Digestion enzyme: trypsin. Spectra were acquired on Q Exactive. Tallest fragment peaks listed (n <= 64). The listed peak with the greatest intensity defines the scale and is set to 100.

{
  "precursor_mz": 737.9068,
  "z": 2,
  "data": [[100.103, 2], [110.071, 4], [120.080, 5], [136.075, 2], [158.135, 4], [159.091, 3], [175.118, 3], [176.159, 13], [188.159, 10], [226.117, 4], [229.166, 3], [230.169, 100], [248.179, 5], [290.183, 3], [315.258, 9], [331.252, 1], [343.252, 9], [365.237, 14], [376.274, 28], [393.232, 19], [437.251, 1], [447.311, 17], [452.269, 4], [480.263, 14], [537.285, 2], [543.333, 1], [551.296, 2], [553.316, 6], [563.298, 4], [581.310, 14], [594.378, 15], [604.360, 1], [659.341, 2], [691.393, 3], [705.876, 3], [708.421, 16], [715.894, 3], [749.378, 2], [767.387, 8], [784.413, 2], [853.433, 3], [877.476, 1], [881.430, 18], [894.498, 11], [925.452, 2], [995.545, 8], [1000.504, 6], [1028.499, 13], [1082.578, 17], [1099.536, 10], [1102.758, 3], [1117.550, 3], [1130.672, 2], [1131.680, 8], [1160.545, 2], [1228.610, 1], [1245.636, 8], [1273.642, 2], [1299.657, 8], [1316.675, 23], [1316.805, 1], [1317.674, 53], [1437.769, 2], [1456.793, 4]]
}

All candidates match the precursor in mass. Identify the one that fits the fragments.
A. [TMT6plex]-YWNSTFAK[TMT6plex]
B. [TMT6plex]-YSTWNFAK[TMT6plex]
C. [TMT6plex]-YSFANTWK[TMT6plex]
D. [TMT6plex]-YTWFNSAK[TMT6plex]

It is B, [TMT6plex]-YSTWNFAK[TMT6plex].

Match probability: 0.99
Peak labels: y(1) 376.274 | y(2) 447.311 | y(3) 594.378 | y(4) 708.421 | y(5) 894.498 | y(6) 995.545 | y(7) 1082.578 | b(1) 393.232 | b(2) 480.263 | b(3) 581.310 | b(4) 767.387 | b(5) 881.430 | b(6) 1028.499 | b(7) 1099.536 | y(4)-NH3 691.393 | y(5)-NH3 877.476 | b(3)-H2O 563.298 | b(4)-H2O 749.378 | a(1) 365.237 | a(2) 452.269 | a(3) 553.316 | a(5) 853.433 | a(6) 1000.504 | immonium F 120.080 | immonium Y 136.075 | immonium W 159.091 | cleaved tag 230.169